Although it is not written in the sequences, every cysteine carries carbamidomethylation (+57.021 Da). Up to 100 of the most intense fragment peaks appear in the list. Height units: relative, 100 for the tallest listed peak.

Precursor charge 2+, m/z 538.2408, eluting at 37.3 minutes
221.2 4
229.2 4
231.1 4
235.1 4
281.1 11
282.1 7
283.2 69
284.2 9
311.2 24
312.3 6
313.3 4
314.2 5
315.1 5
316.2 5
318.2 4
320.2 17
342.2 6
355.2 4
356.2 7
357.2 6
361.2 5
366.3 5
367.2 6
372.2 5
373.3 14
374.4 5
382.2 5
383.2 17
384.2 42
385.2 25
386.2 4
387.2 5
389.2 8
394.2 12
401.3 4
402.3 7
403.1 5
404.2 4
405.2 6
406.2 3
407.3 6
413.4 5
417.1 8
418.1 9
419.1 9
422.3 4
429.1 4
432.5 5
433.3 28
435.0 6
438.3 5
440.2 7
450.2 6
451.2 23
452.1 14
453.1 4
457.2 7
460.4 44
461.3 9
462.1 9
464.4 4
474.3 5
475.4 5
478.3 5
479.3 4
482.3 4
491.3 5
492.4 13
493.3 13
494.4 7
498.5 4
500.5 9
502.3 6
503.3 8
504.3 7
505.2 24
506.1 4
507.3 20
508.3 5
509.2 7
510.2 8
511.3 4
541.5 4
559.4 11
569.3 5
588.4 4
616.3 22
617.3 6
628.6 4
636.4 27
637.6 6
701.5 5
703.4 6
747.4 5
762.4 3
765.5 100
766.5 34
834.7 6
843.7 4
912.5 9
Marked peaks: a2 283.2, b2 311.2, y6(2+) 383.2, y3 394.2, b3-H2O 422.3, b3 440.2, y4 507.3, y4 M+1 508.3, b4 569.3, y5 636.4, y5 M+1 637.6, y6-H2O 747.4, y6 765.5, y6 M+1 766.5, y7 912.5
Match: YFEELCSK
Probability correct: 90%
Alternatives: n/a
Elemental formula: C48H70N10O16S
Calculated monoisotopic mass: 1074.4692 Da
Precursor mass error: -2.0 ppm
Intensity explained: 33%
Bond coverage: 5 of 7
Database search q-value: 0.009
Source protein: Hydroxymethylglutaryl-coenzyme A synthase N-terminal domain-containing protein (TCDM_09531, V5B9Q1)
Species: Trypanosoma cruzi
Measured neutral mass: 1074.467 Da

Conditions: Sample source (organism): Trypanosoma cruzi Dm28c. The sample: strain: Dm28c; treatment: pull-down bait TceIF4AIII. Protein cleavage by trypsin. Instrument | LTQ Orbitrap XL ETD. Fragment m/z values are accurate only to about 0.5.